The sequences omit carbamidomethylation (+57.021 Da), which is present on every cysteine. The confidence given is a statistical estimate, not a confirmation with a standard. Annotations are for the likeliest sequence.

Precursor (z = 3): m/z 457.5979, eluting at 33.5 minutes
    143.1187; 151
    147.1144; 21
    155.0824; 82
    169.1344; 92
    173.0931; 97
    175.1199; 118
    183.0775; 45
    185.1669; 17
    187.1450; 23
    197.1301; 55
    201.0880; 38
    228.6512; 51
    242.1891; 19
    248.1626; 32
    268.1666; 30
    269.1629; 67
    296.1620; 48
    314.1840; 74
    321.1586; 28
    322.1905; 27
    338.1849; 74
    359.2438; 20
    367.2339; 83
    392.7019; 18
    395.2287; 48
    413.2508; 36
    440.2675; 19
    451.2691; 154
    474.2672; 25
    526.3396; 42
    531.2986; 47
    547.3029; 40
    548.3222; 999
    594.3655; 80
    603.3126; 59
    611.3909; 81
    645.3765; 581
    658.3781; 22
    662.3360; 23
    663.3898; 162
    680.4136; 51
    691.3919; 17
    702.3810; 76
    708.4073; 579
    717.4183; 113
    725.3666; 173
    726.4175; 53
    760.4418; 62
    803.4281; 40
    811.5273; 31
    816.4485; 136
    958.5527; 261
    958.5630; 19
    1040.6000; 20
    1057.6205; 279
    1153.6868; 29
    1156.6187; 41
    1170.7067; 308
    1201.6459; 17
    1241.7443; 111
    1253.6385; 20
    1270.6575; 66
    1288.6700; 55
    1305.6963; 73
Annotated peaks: 175.12 is y_1 +R, 338.18 is y_2 +Y, 451.27 is y_3 +I, 548.32 is y_4 +P, 645.38 is y_5 +P, 816.45 is y_7 +GN, 958.55 is y_8 +K[+14.0157], 1057.62 is y_9 +V, 1170.71 is y_10 +L, 1241.74 is y_11 +A, 201.09 is b_2 +EA, 726.42 is b_7, 321.16 is y_2-NH3, 531.30 is y_4-NH3, 1040.60 is y_9-NH3, 1153.69 is y_10-NH3, 183.08 is b_2-H2O, 296.16 is b_3-H2O, 395.23 is b_4-H2O, 594.37 is b_6-H2O, 708.41 is b_7-H2O, 173.09 is a_2, 242.19 is VK[+14.0157] internal, 314.18 is K[+14.0157]GN internal, 413.25 is VK[+14.0157]GN internal
Proposed peptide: EALVK[+14.0157]GNPPIYR [90%]
Bond coverage: 10 of 11 | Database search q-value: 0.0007 | From protein: Complement C5 (C5, P01031) | Observed mass: 1369.772 Da | Stretches of unproven order: G6-N7

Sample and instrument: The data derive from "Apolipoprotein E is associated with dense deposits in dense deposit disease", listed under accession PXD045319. Sample source (organism): Homo sapiens. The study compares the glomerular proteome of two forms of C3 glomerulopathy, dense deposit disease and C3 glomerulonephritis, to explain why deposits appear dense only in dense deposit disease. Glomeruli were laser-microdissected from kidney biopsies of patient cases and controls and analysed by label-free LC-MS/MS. Conditions of this sample: material: laser-microdissected glomeruli (FFPE kidney biopsy); clinical group: dense deposit disease. Enzyme: trypsin.